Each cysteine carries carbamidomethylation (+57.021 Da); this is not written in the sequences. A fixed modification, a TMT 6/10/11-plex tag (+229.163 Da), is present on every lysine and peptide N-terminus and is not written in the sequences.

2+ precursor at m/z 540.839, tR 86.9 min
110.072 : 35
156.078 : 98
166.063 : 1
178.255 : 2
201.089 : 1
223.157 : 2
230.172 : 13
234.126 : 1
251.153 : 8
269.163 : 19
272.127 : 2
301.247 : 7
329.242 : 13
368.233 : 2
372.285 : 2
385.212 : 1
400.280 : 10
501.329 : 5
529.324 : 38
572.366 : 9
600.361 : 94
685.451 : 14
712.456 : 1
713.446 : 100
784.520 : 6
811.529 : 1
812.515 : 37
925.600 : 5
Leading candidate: VAEALVLH
Conf.: confident, 99%
Formula: C47[13C]4H86N11[15N]O13
Share of listed intensity explained: 98%
Organism: Desulfitobacterium hafniense
Neutral mass: 1079.663 Da
Order not fixed by the main ion series: none
Matched peaks:
713.446	b5
156.078	y1
600.361	b4
529.324	b3
812.515	b6
110.072	imm H
269.163	y2
685.451	a5
329.242	b1
230.172	tag ion
400.280	b2
572.366	a4
251.153	y2-H2O
301.247	a1
784.520	a6
501.329	a3
925.600	b7
272.127	int(AEA)
368.233	y3
372.285	a2
385.212	int(AEAL)
201.089	int(AE)

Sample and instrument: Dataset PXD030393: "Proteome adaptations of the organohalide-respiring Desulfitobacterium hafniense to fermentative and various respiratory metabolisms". The analysed material came from Desulfitobacterium hafniense DCB-2. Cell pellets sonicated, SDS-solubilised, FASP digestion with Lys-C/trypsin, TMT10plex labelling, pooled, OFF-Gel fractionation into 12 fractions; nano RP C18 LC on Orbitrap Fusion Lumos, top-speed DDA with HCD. Recorded for this sample: strain: DCB-2; material: cells; extract: OFF-Gel peptide fraction; fraction: 05. Cleaved with trypsin. The instrument was Orbitrap Fusion Lumos, and the fragmentation method was HCD.